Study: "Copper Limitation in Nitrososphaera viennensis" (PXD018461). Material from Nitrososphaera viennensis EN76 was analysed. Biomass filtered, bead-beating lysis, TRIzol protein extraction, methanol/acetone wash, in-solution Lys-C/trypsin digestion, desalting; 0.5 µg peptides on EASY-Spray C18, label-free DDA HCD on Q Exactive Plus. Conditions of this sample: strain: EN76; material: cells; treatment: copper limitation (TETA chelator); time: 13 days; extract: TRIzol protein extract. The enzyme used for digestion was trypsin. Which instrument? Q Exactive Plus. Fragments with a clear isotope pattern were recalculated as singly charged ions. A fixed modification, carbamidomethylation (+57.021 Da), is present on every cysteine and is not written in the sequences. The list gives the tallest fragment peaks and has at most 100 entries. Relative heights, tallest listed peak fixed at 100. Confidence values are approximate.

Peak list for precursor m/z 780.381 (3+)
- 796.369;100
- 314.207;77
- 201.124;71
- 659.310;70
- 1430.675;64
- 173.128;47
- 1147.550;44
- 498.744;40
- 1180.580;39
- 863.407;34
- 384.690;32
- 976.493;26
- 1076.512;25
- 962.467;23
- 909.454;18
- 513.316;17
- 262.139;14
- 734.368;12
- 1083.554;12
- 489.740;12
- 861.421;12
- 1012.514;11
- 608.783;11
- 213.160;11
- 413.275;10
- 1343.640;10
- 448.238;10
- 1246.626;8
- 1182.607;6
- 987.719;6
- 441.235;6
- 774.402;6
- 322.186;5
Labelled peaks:
mz,ion
262.139,y2 +DK
448.238,y4 +SV
734.368,y7 +TNA
863.407,y8 +E
976.493,y9 +I
1180.580,y11 +GF
1343.640,y12 +Y
1430.675,y13 +S
659.310,b6
796.369,b7 +H
909.454,b8 +L
498.744,b9^2 +S
608.783,b11^2 +YG
489.740,b9-H2O^2
173.128,internal LS-CO
201.124,internal LS
Sequences that fit: {"TREGSQHLSYGFIETNASVDK": 0.99}
Modifications: none
Matched intensity: 65%